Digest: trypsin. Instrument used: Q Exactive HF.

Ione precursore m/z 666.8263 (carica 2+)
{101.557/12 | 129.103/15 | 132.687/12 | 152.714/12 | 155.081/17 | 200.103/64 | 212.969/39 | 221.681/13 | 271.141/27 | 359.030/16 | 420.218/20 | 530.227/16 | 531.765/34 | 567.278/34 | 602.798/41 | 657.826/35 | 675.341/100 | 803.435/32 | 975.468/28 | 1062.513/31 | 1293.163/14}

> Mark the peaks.
420.218: y4; 675.341: y7; 803.435: y8; 1062.513: y11; 531.765: y11^2; 567.278: y12^2; 602.798: y13^2; 200.103: b3; 271.141: b4; 530.227: b7; 657.826: precursor-H2O^2

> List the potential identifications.
GAAASGDKPSASTGR (0.99)

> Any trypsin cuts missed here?
No site was missed.

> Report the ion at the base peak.
m/z 675.341 is due to y7, that is, the last 7 residues (PSASTGR), charge 1+.

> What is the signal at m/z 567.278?
m/z 567.278 is labelled y12^2, which refers to the last 12 residues (ASGDKPSASTGR), charge 2+.